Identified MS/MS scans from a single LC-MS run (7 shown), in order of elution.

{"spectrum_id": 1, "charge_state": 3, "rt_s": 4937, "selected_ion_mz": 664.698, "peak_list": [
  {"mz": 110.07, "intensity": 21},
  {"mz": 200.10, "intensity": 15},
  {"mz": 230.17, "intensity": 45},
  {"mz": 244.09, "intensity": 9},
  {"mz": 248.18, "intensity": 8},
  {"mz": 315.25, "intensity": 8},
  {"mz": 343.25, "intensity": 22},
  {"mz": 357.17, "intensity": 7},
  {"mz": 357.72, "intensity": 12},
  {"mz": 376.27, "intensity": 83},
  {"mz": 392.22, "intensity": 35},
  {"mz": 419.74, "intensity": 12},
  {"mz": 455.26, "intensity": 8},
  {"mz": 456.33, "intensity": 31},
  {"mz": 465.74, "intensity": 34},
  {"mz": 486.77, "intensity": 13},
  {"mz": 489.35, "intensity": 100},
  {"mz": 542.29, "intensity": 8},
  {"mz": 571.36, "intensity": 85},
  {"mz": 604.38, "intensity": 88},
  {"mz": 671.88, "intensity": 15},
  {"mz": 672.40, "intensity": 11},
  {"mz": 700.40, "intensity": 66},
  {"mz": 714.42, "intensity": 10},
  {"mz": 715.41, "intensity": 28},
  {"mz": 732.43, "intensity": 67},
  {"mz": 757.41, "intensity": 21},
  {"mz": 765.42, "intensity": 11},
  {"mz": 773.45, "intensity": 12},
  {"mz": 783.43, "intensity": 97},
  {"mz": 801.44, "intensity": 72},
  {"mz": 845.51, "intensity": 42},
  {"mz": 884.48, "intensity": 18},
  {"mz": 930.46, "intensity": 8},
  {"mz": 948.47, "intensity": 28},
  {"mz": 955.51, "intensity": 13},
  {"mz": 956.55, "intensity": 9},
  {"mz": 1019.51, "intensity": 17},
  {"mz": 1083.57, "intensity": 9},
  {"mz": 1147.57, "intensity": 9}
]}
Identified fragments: y2 = 489.35 | b5-H2O = 783.43 | y3 = 604.38 | b3 = 571.36 | y1 = 376.27 | b5 = 801.44 | y4 = 732.43 | b4 = 700.40 | cleaved tag = 230.17 | y5 = 845.51 | b2 = 456.33 | y4-NH3 = 715.41 | b6 = 948.47 | b1 = 343.25 | b6-CH4SO = 884.48 | b7 = 1019.51 | int(AQ) = 200.10 | b7-CH4SO = 955.51 | y4-H2O++ = 357.72 | a5 = 773.45 | a4 = 672.40 | y4-H2O = 714.42 | y6-NH3 = 956.55 | b8 = 1147.57 | b8-CH4SO = 1083.57 | int(QD) = 244.09 | a1 = 315.25 | b6-H2O = 930.46 | int(LQD) = 357.17
Possible identities:
* [TMT6plex]-IIDETM[Oxidation]AQLQDLK[TMT6plex] (prob. 0.99)
Mods: a TMT 6/10/11-plex tag on the N-terminus, oxidation on M6 and a TMT 6/10/11-plex tag on K13
Elemental formula: C81[13C]8H152N18[15N]2O28S
Calculated mass: 1991.1015 Da
Share of listed intensity explained: 85%

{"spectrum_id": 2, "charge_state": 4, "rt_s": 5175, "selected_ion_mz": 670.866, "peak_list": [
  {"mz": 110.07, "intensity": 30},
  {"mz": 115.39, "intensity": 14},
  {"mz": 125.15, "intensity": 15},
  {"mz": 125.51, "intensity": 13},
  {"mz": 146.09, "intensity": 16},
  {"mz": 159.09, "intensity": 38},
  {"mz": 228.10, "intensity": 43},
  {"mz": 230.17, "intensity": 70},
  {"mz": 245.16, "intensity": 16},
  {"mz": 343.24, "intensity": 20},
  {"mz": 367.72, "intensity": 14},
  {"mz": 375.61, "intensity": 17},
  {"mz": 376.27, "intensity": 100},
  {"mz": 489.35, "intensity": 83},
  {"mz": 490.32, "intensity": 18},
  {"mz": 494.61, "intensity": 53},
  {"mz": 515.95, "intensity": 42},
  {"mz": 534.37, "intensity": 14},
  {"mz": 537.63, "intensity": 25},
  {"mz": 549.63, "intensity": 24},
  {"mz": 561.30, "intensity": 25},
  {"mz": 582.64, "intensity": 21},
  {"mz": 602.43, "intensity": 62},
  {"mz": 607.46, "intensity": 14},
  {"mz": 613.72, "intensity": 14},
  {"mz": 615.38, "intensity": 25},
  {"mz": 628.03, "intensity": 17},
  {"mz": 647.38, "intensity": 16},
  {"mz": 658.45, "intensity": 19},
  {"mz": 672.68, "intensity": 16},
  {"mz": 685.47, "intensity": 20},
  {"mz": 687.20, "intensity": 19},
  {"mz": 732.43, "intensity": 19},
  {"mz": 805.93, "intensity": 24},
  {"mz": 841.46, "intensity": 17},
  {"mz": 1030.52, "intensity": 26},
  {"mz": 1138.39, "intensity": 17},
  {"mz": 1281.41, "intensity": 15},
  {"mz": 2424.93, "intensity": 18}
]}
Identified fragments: y1 = 376.27 | y2 = 489.35 | cleaved tag = 230.17 | y3 = 602.43 | b9+++ = 515.95 | imm. W = 159.09 | imm. H = 110.07 | y13-H2O++ = 1030.52 | b11+++ = 582.64 | y4-CH4SO = 685.47 | b4 = 732.43 | b2 = 490.32 | b7++ = 647.38
Possible identities:
* [TMT6plex]-FLLEM[Oxidation]GK[TMT6plex]HDEAWM[Oxidation]ILK[TMT6plex] (prob. 0.90)
Mods: a TMT 6/10/11-plex tag on the N-terminus, oxidation on M5, a TMT 6/10/11-plex tag on K7, oxidation on M13 and a TMT 6/10/11-plex tag on K16
Elemental formula: C115[13C]12H201N24[15N]3O31S2
Calculated mass: 2679.4737 Da
Share of listed intensity explained: 51%

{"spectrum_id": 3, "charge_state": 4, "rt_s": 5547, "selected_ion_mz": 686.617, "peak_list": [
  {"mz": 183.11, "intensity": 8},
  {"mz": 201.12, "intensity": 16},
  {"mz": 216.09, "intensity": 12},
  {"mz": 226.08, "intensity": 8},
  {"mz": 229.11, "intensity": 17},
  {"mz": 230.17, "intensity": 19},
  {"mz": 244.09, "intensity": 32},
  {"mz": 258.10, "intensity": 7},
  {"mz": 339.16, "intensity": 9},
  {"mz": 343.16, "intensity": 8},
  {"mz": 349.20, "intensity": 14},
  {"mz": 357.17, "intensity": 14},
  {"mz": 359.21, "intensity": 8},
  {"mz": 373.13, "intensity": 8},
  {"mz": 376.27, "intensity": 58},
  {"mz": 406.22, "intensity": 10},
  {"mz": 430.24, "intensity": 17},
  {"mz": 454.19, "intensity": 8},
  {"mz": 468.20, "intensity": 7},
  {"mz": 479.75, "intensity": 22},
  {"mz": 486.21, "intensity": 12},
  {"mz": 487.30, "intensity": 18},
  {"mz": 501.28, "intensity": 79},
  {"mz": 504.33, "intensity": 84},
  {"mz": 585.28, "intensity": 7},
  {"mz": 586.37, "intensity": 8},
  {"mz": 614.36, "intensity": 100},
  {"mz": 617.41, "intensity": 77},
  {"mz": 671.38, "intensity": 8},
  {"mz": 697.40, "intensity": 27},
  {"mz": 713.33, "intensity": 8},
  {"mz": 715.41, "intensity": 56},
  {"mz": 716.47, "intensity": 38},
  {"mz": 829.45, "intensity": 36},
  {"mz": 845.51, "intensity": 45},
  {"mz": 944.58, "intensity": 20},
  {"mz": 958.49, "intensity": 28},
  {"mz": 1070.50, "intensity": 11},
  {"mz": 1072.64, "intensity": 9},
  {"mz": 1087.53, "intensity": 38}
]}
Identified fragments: b4 = 614.36 | y2 = 504.33 | b3 = 501.28 | y3 = 617.41 | y1 = 376.27 | b5 = 715.41 | y5 = 845.51 | y4 = 716.47 | b8 = 1087.53 | b6 = 829.45 | int(NE) = 244.09 | b7 = 958.49 | b5-H2O = 697.40 | y6 = 944.58 | cleaved tag = 230.17 | y2-NH3 = 487.30 | int(EV) = 229.11 | b2 = 430.24 | int(EV-CO) = 201.12 | int(EQV) = 357.17 | int(DLEQ) = 486.21 | int(TN) = 216.09 | b8-NH3 = 1070.50 | y7 = 1072.64 | int(EQV-H2O) = 339.16 | b1 = 359.21 | int(NE-H2O) = 226.08 | int(VGAD) = 343.16 | a4 = 586.37 | int(NEE) = 373.13 | int(EQ) = 258.10
Possible identities:
* [TMT6plex]-EAALTNEEVGADLEQVEVLQK[TMT6plex] (prob. 0.99)
Mods: a TMT 6/10/11-plex tag on the N-terminus and a TMT 6/10/11-plex tag on K21
Elemental formula: C113[13C]8H201N27[15N]2O42
Calculated mass: 2742.4693 Da
Share of listed intensity explained: 91%

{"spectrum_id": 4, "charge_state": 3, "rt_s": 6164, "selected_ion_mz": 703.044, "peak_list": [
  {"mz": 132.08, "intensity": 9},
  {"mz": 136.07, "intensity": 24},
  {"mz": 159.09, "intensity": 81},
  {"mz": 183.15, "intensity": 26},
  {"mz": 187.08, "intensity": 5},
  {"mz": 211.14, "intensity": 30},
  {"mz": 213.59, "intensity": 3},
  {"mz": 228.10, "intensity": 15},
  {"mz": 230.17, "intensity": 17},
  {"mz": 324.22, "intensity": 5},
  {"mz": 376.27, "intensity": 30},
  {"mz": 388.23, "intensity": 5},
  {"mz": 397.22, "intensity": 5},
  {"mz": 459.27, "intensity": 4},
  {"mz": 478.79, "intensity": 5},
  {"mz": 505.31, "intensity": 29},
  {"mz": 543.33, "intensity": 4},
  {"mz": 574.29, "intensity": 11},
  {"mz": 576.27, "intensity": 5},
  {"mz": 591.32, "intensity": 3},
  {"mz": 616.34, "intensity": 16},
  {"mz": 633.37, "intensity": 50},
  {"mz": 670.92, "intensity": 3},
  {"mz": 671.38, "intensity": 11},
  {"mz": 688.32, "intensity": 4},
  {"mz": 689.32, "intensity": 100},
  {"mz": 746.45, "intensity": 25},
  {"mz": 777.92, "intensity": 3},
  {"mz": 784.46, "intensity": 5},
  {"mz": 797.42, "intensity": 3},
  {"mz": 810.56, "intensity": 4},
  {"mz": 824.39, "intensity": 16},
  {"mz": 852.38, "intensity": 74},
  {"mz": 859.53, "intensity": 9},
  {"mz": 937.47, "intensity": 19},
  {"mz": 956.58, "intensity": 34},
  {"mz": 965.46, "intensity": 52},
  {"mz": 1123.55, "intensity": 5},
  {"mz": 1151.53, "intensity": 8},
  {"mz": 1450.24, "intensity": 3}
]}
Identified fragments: b5 = 689.32 | imm. W = 159.09 | b6 = 852.38 | b7 = 965.46 | y3 = 633.37 | y6 = 956.58 | int(PL) = 211.14 | y1 = 376.27 | y2 = 505.31 | int(PL-CO) = 183.15 | y4 = 746.45 | imm. Y = 136.07 | a7 = 937.47 | cleaved tag = 230.17 | y3-NH3 = 616.34 | a6 = 824.39 | b4 = 574.29 | y5 = 859.53 | b8 = 1151.53 | y6++ = 478.79 | int(LWP) = 397.22 | int(PLI) = 324.22 | b2 = 388.23 | b3 = 459.27
Possible identities:
* [TMT6plex]-GTADDYLWPLIQEK[TMT6plex] (prob. 0.99)
Mods: a TMT 6/10/11-plex tag on the N-terminus and a TMT 6/10/11-plex tag on K14
Elemental formula: C92[13C]8H153N19[15N]2O28
Calculated mass: 2106.1403 Da
Share of listed intensity explained: 89%

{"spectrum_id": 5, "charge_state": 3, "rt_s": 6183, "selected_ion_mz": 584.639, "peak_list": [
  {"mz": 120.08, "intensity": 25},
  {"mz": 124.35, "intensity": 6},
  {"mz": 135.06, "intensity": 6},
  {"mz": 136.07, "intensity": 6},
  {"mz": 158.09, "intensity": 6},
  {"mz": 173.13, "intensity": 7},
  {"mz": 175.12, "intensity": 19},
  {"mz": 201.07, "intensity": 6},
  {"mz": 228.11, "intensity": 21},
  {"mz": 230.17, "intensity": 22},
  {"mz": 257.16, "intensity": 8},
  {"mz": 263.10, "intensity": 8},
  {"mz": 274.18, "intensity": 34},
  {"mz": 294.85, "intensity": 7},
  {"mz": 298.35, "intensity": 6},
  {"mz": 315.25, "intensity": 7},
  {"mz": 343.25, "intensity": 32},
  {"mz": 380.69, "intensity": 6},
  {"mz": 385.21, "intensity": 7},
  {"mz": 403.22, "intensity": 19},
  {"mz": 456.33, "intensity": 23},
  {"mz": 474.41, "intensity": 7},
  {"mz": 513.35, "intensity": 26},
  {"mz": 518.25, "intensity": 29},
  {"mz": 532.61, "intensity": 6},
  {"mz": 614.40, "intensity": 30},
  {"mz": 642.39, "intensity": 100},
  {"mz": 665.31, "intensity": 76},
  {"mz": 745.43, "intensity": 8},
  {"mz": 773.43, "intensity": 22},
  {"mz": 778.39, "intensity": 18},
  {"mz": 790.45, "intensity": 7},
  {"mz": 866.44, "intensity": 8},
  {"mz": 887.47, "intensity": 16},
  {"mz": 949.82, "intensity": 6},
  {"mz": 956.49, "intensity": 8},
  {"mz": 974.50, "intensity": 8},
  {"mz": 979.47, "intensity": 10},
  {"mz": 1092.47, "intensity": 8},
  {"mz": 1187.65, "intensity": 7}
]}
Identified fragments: b4 = 642.39 | y5 = 665.31 | y2 = 274.18 | b1 = 343.25 | a4 = 614.40 | y4 = 518.25 | b3 = 513.35 | imm. F = 120.08 | b2 = 456.33 | b5 = 773.43 | cleaved tag = 230.17 | y1 = 175.12 | y3 = 403.22 | y6 = 778.39 | b6 = 887.47 | y8 = 979.47 | b7-H2O = 956.49 | int(FD) = 263.10 | a5 = 745.43 | y2-NH3 = 257.16 | b7 = 974.50 | y3-H2O = 385.21 | a1 = 315.25 | y1-NH3 = 158.09
Possible identities:
* [TMT6plex]-LIGEMNSLFDEVR (prob. 0.99)
Mods: a TMT 6/10/11-plex tag on the N-terminus
Elemental formula: C74[13C]4H127N18[15N]O24S
Calculated mass: 1750.9127 Da
Share of listed intensity explained: 82%

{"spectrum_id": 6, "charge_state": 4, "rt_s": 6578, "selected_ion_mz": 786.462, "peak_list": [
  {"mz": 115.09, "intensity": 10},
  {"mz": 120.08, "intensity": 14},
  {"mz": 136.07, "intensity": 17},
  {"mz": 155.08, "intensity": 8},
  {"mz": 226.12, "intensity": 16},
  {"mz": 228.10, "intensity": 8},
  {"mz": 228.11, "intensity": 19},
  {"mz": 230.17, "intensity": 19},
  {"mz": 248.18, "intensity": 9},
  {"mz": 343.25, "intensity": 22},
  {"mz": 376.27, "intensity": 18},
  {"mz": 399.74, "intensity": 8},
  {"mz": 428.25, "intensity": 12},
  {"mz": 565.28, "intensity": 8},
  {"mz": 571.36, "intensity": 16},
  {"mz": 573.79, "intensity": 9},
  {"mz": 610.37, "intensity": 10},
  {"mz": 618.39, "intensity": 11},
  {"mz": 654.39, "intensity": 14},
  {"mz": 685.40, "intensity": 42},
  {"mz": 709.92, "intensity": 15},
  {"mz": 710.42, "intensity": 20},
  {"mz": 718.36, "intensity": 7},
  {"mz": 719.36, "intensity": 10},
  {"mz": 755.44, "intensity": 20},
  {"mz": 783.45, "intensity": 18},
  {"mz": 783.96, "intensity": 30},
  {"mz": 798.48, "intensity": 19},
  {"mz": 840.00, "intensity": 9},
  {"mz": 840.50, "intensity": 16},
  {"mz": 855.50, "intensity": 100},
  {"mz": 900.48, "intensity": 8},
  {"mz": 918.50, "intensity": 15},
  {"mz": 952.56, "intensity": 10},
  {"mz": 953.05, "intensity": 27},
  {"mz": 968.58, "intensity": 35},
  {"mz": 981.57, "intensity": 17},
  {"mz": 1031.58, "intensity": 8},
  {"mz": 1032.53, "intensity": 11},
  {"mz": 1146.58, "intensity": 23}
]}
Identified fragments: b6 = 855.50 | b4 = 685.40 | b7 = 968.58 | y9++ isotope = 783.96 | b1 = 343.25 | y8++ isotope = 710.42 | b5 = 798.48 | cleaved tag = 230.17 | y9++ = 783.45 | y1 = 376.27 | y10++ isotope = 840.50 | b3 = 571.36 | int(PQ) = 226.12 | y8++ = 709.92 | imm. F = 120.08 | y3 = 618.39 | y12++ = 952.56 | y10++ = 840.00 | int(GP) = 155.08 | y14++ = 1031.58
Possible identities:
* [TMT6plex]-IVENLGILTGPQLFSLNK[TMT6plex]EELK[TMT6plex] (prob. 0.99)
Mods: a TMT 6/10/11-plex tag on the N-terminus, a TMT 6/10/11-plex tag on K18 and a TMT 6/10/11-plex tag on K22
Elemental formula: C136[13C]12H247N30[15N]3O40
Calculated mass: 3141.8622 Da
Share of listed intensity explained: 63%

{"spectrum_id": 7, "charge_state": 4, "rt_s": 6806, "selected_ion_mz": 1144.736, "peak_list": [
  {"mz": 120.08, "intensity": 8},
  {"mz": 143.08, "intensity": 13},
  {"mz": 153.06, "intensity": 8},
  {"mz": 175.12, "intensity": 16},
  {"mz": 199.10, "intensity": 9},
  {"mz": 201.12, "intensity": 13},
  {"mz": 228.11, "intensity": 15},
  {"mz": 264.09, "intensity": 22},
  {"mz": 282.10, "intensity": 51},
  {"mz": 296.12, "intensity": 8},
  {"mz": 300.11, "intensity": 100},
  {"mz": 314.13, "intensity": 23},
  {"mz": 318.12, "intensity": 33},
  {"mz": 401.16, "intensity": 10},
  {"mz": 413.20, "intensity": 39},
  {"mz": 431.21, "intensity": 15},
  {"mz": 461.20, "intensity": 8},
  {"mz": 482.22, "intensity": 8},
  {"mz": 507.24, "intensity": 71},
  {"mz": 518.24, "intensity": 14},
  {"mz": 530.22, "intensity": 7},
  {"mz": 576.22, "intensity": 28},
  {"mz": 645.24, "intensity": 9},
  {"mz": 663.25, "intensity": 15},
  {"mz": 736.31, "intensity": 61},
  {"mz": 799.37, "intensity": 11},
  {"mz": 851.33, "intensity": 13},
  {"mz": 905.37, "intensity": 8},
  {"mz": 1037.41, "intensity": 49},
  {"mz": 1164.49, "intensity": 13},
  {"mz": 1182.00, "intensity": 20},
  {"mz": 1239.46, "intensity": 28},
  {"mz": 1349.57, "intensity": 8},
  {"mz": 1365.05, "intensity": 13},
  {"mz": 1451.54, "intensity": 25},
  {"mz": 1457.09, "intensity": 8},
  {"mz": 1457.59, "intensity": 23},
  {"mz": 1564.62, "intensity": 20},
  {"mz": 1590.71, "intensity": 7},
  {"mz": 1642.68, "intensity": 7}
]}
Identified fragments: b3-H2O = 300.11 | y5 = 507.24 | y7 = 736.31 | y9 = 1037.41 | b4-H2O = 413.20 | b3 = 318.12 | y11 = 1239.46 | int(PTDFD) = 576.22 | y13 = 1451.54 | int(PTD) = 314.13 | y25++ isotope = 1457.59 | y14 = 1564.62 | y20++ = 1182.00 | y1 = 175.12 | b4 = 431.21 | int(PTDFDS) = 663.25 | b5 = 518.24 | int(LS) = 201.12 | y8 = 851.33 | int(SPTD) = 401.16 | int(PT) = 199.10 | int(PTDF) = 461.20 | int(PTD-H2O) = 296.12 | y25++ = 1457.09 | imm. F = 120.08
Possible identities:
* [Acetyl]-SSTLSPTDFDSLEIQGQYSDINNRWDLPDSDWDNDSSSAR (prob. 0.90)
Mods: acetylation on the N-terminus
Elemental formula: C193H283N53O77
Calculated mass: 4574.9858 Da
Share of listed intensity explained: 77%

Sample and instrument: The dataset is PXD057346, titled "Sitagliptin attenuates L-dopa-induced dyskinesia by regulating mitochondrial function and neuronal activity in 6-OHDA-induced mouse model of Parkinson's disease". Organism(s): Mus musculus. The study tests whether sitagliptin, an antidiabetic drug, reduces L-dopa-induced dyskinesia in a mouse model of Parkinson's disease made by unilateral 6-OHDA lesion. Lesioned mice received L-dopa with vehicle or with sitagliptin for 11 days, and striatal proteomes were compared by TMT 11-plex labelling with high-pH fractionation. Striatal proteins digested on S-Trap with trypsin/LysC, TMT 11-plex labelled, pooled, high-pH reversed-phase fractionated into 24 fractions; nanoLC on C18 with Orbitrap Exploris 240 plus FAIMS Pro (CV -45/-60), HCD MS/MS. The sample: run type: fraction series; material: striatum; mixed conditions: vehicle + L-dopa and sitagliptin + L-dopa; fraction: fraction 03. Protease for the digest: trypsin. Tandem mass spectra were obtained on Orbitrap Exploris 240 by means of HCD fragmentation.